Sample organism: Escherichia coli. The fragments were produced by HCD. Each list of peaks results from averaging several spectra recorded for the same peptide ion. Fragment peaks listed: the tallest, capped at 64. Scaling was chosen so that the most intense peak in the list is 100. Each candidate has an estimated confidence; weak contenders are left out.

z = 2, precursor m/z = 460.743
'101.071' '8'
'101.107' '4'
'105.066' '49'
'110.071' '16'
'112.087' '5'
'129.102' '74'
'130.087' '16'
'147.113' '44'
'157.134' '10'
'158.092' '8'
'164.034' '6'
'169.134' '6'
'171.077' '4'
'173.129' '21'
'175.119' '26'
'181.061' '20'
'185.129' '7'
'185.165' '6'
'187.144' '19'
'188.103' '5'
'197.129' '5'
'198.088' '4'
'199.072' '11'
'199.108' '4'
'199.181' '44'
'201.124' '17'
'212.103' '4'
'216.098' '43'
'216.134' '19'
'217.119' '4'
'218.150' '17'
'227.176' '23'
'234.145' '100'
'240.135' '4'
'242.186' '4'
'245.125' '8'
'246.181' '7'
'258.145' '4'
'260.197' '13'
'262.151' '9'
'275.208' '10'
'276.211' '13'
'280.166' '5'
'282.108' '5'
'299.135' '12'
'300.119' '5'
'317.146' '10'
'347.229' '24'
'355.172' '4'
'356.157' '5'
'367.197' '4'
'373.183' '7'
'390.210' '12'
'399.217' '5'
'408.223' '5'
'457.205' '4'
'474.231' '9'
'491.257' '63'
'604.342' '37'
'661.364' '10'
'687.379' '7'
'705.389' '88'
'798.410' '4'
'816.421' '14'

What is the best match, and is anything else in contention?
- SQTITQSR (0.99)

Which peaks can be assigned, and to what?
Imm-Q 101.071, Imm-R-NH3 112.087, y1-NH3 158.092, y1 175.119, a2 188.103, b2-H2O 198.088, b2-NH3 199.072, b2 216.098, y2-NH3 245.125, y2 262.151, b3-H2O 299.135, b3-NH3 300.119, b3 317.146, y3-NH3 373.183, y3 390.210, y7-H2O++ 408.223, y4-NH3 474.231, y4 491.257, y5 604.342, y6-H2O 687.379, y6 705.389, y7-NH3 816.421

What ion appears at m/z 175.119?
m/z 175.119: y1, the last residue (R), charge 1+.